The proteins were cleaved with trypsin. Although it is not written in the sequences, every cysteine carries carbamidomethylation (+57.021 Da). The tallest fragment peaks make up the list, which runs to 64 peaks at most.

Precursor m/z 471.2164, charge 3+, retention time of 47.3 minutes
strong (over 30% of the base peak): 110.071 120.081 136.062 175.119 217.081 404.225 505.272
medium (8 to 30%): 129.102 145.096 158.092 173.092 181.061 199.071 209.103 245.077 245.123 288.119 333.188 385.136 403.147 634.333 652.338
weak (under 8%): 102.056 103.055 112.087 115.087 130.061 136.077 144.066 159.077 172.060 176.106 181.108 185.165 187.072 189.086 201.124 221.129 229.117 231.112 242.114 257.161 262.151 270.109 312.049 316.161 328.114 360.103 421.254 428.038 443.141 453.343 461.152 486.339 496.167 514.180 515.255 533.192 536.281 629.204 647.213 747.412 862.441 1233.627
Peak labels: 175.119 y1 +R, 262.151 y2 +S, 333.188 y3 +A, 404.225 y4 +A, 505.272 y5 +T, 652.338 y6 +F, 245.077 b2 +DE, 360.103 b3 +D, 461.152 b4 +T, 647.213 b6 +AD, 158.092 y1-NH3, 245.123 y2-NH3, 316.161 y3-NH3, 634.333 y6-H2O, 747.412 y7-H2O, 862.441 y8-H2O, 443.141 b4-H2O, 514.180 b5-H2O, 629.204 b6-H2O, 217.081 a2, 145.096 int(TA-CO), 159.077 int(AS), 173.092 int(TA), 187.072 int(AD), 201.124 int(DI-CO), 229.117 int(DI), 270.109 int(DTA-H2O), 288.119 int(DTA), 403.147 int(DTAD), 102.056 immonium E, 112.087 immonium R-NH3, 120.081 immonium F
Proposed sequence: DEDTADIFTAASR
How sure: confident, 99%
Close rivals: none in contention
Modified residues: none | Elemental formula: C58H90N16O25 | Intensity explained: 65% | Backbone bonds with an ion: 10 of 12 | Residues the ladder does not order: D1-E2, A5-D6